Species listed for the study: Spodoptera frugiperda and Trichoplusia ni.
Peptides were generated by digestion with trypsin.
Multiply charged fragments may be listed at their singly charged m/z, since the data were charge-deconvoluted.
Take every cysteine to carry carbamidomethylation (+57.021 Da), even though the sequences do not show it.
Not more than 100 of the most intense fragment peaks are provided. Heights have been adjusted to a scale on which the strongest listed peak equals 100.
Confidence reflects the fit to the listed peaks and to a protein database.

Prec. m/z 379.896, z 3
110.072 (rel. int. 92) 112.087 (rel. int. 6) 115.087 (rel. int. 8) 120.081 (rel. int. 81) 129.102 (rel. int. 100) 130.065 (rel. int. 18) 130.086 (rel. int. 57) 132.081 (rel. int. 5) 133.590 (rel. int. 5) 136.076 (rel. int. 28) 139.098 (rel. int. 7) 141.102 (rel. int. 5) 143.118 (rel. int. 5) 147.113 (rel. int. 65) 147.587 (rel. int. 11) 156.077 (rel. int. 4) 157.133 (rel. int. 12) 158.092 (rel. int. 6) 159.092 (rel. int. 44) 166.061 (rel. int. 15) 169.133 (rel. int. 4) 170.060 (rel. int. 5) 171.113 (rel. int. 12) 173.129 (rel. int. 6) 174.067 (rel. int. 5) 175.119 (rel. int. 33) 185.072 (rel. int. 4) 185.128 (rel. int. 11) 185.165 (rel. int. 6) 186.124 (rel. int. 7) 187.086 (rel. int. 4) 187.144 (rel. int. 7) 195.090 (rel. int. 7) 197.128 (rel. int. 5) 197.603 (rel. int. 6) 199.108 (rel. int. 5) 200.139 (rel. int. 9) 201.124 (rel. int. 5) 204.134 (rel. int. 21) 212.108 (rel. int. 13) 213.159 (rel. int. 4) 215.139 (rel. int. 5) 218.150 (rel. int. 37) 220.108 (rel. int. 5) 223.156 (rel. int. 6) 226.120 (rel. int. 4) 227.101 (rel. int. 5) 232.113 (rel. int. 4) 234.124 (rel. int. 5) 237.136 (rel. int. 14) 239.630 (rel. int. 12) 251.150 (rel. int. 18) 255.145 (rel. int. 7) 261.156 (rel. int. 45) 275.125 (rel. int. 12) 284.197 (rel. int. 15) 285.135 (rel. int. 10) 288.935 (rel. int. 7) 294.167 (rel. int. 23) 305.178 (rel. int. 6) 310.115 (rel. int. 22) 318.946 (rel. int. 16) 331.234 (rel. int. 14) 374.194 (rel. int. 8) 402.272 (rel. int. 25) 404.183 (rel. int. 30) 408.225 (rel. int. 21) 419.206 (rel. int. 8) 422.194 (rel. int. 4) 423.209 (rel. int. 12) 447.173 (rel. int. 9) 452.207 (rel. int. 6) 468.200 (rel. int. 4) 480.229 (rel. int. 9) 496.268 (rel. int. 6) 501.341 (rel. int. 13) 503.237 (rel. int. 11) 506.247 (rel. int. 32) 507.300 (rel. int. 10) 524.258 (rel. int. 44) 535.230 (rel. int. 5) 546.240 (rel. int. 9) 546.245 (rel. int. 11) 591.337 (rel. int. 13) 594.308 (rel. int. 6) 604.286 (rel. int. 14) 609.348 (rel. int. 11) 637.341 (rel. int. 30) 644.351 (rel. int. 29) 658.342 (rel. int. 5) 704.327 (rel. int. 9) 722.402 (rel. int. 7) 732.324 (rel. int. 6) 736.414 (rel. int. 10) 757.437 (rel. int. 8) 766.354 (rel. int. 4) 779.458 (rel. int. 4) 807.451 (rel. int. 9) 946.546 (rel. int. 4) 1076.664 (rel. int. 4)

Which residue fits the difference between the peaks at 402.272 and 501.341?
Gap: 99.069 | Match: valine (V) | Residue mass: 99.068

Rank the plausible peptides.
RHETLVALAK
Estimated confidence: 99%

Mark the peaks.
147.113 y1 | 218.150 y2 | 331.234 y3 | 402.272 y4 | 501.341 y5 | 294.167 b2 | 147.587 b2(2+) | 423.209 b3 | 212.108 b3(2+) | 524.258 b4 | 637.341 b5 | 736.414 b6 | 807.451 b7 | 129.102 y1-H2O | 130.086 y1-NH3 | 200.139 y2-H2O | 201.124 y2-NH3 | 506.247 b4-H2O | 609.348 a5 | 779.458 a7 | 284.197 internal LVA | 110.072 immonium H | 112.087 immonium R-NH3

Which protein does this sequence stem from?
SFRICE_009590 (SFRICE_009590, A0A2H1V5Z4, Spodoptera frugiperda), residues 263 to 272.